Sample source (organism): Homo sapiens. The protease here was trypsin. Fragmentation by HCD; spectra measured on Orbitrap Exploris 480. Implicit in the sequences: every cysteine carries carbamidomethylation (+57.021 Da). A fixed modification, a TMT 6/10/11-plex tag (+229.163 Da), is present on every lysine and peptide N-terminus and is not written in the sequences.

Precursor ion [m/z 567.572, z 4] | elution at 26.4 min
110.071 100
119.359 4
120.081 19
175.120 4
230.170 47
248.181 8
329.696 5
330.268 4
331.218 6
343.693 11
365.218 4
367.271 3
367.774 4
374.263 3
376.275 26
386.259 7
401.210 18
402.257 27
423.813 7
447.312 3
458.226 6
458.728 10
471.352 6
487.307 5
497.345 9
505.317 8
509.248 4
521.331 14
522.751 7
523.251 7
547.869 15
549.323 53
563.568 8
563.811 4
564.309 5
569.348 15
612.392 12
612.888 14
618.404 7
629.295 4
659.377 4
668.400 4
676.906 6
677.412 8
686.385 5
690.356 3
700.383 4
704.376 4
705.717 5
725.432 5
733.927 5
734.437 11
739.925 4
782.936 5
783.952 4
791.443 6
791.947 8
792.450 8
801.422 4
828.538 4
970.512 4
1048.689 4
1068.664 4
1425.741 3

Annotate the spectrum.
110.071 = immonium H, 549.323 = b3, 230.170 = tag ion, 402.257 = b2, 376.275 = y1, 120.081 = immonium F, 401.210 = b5++, 547.869 = y5++, 521.331 = a3, 612.392 = y6++, 343.693 = b4++, 497.345 = y4++, 792.450 = y9++ 2nd isotope, 677.412 = y7++ isotope, 791.947 = y9++ isotope, 523.251 = b7++ isotope, 522.751 = b7++, 423.813 = y3++, 331.218 = b1, 471.352 = int. LK, 791.443 = y9++, 676.906 = y7++, 458.226 = b6++, 686.385 = b4, 782.936 = y9-NH3++, 733.927 = y8++, 725.432 = y8-NH3++, 801.422 = b5, 629.295 = b9-NH3++, 668.400 = y7-NH3++, 374.263 = a2, 367.271 = y2++

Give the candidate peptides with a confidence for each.
1. TAFHDNEETFLKK, confident

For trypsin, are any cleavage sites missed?
1 found, after K12.